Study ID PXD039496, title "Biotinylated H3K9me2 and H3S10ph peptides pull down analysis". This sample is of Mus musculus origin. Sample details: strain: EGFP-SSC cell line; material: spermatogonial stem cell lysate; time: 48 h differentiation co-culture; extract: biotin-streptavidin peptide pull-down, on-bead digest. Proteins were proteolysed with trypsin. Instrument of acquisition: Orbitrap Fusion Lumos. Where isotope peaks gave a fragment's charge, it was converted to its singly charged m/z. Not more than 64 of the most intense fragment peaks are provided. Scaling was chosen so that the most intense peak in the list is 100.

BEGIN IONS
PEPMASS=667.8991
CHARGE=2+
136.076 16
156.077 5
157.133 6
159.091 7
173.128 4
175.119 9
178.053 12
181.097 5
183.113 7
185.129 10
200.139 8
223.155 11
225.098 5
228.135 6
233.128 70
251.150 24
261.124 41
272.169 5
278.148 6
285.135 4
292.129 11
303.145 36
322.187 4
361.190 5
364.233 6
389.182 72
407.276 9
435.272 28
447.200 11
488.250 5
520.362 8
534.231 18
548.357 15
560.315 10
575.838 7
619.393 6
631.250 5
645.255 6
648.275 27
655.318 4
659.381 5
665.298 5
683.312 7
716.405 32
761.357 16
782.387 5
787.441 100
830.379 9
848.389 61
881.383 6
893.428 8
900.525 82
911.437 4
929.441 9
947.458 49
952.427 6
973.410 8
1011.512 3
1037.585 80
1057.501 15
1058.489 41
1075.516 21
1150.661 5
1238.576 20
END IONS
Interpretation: ALIHLAGVSLGQR, probability 0.99
Modifications: none; Elemental formula: C59H103N19O16; Calculated mass: 1333.7830 Da; Bonds covered: 8 of 12; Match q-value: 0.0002; Protein match: DNA (cytosine-5)-methyltransferase 1 (Dnmt1, P13864); Position in protein: 589-601; Precursor neutral mass: 1333.784 Da
Peak identities:
175.119 y1
560.315 y5
659.381 y6
716.405 y7
787.441 y8
900.525 y9
1037.585 y10
1150.661 y11
575.838 y11^2+
185.129 b2
435.272 b4
548.357 b5
619.393 b6
157.133 a2
407.276 a4
520.362 a5
228.135 AGV internal
322.187 HLA internal
364.233 LIH internal